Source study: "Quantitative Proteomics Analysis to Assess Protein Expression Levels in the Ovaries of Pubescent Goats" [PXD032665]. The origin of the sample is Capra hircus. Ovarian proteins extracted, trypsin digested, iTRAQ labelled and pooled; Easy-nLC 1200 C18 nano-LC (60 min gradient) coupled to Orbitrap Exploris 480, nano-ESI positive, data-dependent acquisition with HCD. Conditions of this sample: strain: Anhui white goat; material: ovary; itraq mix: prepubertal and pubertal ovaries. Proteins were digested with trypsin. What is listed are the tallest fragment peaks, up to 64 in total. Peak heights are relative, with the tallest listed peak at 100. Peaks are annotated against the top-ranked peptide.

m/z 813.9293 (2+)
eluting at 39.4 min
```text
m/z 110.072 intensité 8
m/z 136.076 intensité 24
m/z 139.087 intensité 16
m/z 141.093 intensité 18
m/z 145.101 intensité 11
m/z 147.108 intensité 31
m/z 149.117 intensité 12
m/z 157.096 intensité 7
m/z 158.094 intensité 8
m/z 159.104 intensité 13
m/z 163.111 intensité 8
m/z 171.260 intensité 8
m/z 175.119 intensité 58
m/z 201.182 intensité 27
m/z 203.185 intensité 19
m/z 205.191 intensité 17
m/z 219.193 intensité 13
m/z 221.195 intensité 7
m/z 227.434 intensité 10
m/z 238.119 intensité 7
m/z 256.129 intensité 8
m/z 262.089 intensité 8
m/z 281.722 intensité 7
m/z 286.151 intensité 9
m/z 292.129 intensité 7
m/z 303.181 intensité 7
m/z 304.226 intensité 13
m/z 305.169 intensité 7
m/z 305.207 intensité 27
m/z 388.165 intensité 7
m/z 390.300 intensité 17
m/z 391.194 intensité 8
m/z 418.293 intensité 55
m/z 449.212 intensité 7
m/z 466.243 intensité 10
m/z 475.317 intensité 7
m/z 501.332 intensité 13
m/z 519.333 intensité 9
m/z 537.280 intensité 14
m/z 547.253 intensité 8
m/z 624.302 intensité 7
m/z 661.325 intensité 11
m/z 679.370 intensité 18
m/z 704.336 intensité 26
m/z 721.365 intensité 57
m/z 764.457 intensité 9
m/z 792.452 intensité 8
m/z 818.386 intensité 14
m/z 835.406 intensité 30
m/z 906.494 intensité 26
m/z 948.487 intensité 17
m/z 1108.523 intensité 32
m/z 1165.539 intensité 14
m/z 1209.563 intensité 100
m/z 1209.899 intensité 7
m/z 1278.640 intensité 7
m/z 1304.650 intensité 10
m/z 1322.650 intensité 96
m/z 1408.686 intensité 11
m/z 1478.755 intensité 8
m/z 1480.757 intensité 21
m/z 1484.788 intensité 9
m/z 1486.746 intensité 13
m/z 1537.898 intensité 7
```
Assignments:
| m/z | ion |
|---|---|
| 1209.563 | y10 |
| 175.119 | y1 |
| 721.365 | y6 |
| 418.293 | b1 |
| 1108.523 | y9 |
| 835.406 | y7 |
| 906.494 | b5 |
| 704.336 | y6-NH3 |
| 136.076 | immonium Y |
| 679.370 | b3 |
| 390.300 | a1 |
| 948.487 | y8 |
| 537.280 | y4 |
| 818.386 | y7-NH3 |
| 501.332 | b2-H2O |
| 466.243 | y3 |
| 286.151 | y2-NH3 |
| 158.094 | y1-NH3 |
| 256.129 | int PSA |
| 792.452 | b4 |
| 547.253 | int PSAYQ |
| 303.181 | y2 |
| 624.302 | y5 |
| 238.119 | int PSA-H2O |
| 388.165 | int C(+57.02)LN |
| 449.212 | y3-NH3 |
| 292.129 | int YQ |
Rank 1: (+304.21)-ITC(+57.02)LNPSAYQR
Estimated confidence: confident
Mods: an iTRAQ 8-plex tag on the N-terminus and carbamidomethylation on C3
Elemental formula: C63[13C]7H115N20[15N]O21S
Error: -3.8 ppm
Explained intensity: 53%
Bond coverage: 10 of 10
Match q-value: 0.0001
Measured neutral mass: 1625.844 Da